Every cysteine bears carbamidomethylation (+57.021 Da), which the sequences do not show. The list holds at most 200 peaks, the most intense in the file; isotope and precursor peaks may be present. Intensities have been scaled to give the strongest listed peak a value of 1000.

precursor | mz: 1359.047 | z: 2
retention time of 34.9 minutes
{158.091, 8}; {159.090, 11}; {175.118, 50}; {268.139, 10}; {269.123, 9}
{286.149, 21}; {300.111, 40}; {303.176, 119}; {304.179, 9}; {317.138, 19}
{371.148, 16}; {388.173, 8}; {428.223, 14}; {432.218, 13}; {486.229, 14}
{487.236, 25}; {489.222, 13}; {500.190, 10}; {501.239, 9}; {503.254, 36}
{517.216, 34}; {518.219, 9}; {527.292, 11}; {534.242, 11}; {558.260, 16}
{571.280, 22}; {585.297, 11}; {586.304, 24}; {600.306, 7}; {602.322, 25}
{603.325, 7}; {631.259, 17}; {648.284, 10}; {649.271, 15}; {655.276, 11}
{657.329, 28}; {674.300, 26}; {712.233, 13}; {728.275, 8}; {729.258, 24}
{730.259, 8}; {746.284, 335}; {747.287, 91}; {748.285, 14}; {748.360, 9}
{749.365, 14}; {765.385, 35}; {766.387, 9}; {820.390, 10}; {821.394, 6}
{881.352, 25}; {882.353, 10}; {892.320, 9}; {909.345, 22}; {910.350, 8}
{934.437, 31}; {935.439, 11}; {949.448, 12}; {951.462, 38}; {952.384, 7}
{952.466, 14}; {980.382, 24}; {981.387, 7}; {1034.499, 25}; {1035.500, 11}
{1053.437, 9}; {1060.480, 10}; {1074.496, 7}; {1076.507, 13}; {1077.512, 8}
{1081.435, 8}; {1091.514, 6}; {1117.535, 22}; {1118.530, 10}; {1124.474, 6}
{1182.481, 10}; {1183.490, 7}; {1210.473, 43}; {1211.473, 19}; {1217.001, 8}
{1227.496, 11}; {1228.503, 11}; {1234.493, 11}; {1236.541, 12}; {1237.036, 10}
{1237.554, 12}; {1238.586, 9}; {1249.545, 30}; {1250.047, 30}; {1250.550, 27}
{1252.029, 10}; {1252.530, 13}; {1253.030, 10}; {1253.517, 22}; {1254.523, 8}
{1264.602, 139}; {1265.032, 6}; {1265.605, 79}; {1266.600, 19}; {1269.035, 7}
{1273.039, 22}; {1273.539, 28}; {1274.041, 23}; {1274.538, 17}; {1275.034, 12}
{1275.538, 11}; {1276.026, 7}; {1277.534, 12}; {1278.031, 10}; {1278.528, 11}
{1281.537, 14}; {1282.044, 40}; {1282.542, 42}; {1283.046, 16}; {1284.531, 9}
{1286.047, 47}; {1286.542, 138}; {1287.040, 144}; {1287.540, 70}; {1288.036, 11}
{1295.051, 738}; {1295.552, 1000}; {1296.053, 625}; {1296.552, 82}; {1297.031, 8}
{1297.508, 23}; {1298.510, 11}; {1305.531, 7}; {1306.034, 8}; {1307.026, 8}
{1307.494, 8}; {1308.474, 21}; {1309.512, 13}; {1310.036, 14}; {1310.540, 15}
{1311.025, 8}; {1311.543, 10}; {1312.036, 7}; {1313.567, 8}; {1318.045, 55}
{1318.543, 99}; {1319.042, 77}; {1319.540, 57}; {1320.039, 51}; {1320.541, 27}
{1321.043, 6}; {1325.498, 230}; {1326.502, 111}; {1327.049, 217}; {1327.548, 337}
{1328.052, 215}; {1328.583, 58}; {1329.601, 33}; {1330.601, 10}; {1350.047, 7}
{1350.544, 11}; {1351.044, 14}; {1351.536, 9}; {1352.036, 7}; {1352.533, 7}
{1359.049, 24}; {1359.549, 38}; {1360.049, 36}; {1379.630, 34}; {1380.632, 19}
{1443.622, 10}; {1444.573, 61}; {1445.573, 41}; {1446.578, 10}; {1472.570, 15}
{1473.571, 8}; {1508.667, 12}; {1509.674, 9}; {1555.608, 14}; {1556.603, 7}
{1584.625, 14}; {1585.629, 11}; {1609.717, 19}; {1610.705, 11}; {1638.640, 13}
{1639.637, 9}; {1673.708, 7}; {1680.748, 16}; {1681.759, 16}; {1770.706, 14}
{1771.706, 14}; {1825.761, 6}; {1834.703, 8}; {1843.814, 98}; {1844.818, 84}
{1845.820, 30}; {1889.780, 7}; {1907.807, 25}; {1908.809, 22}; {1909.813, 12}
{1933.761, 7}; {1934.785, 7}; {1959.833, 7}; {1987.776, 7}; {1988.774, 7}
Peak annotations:
- y1 +R, 175.118
- y2 +Q, 303.176
- y3 +E, 432.218
- y4 +A, 503.254
- y5 +V, 602.322
- y6 +Y, 765.385
- y7 +W, 951.462
- b2 +CR, 317.138
- b3 +A, 388.173
- b4 +E, 517.216
- b5 +N, 631.259
- b6 +D, 746.284
- b7 +Y, 909.345
- b8 +A, 980.382
- b9 +T, 1081.435
- b10 +E, 1210.473
- b11 +D, 1325.498
- b12 +F, 1472.570
- y1-NH3, 158.091
- y2-NH3, 286.149
- y4-NH3, 486.229
- y5-NH3, 585.297
- y6-NH3, 748.360
- y7-NH3, 934.437
- y8-CH4SO, 1034.499
- y9-NH3, 1228.503
- y11-CH4SO, 1443.622
- y13-CH4SO, 1673.708
- y15-CH4SO, 1907.807
- b2-NH3, 300.111
- b3-NH3, 371.148
- b4-NH3, 500.190
- b6-H2O, 728.275
- b6-NH3, 729.258
- b7-NH3, 892.320
- b11-H2O, 1307.494
- b11-NH3, 1308.474
- b13-CH4SO, 1555.608
- a4, 489.222
- a7, 881.352
- a8, 952.384
- a9, 1053.437
- a10, 1182.481
- a11, 1297.508
- a12, 1444.573
- p-CH4SO^2+, 1327.049
- p-H2O^2+, 1350.047
- p^2+, 1359.049
- imm. W, 159.090
- y2 13C, 304.179
- b4 13C, 518.219
- y5 13C, 603.325
- b6-NH3 13C, 730.259
- b6 13C, 747.287
- b6 13C2, 748.285
- y6 13C, 766.387
- a7 13C, 882.353
- b7 13C, 910.350
- y7-NH3 13C, 935.439
- y7 13C, 952.466
- b8 13C, 981.387
- y8-CH4SO 13C, 1035.500
- a10 13C, 1183.490
- b10 13C, 1211.473
- a11 13C, 1298.510
- b11 13C, 1326.502
- p-CH4SO^2+ 13C, 1327.548
- p-CH4SO^2+ 13C2, 1328.052
- p-H2O^2+ 13C, 1350.544
- p-H2O^2+ 13C2, 1351.044
- p-H2O^2+ 13C3, 1351.536
- p^2+ 13C, 1359.549
- p^2+ 13C2, 1360.049
- a12 13C, 1445.573
- a12 13C2, 1446.578
- b12 13C, 1473.571
- b13-CH4SO 13C, 1556.603
- y15-CH4SO 13C, 1908.809
- y15-CH4SO 13C2, 1909.813
Peptide: CRAENDYATEDFM(+15.99)M(+15.99)WYVAEQR [0.99]
Mods: oxidation on M13 and oxidation on M14
Molecular formula: C115H165N31O40S3
Theoretical neutral mass: 2716.0992 Da
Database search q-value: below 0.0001
Protein match: Ferritin (Fjoh_0690, A5FM49)

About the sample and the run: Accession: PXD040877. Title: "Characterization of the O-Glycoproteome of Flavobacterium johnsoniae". Sample source (organism): Flavobacterium johnsoniae UW101. Conditions of this sample: strain: UW101; material: soluble fraction; extract: SDS-PAGE gel bands, trypsin digest. Proteolytic enzyme: trypsin. The mass spectrometer was Orbitrap Fusion Lumos.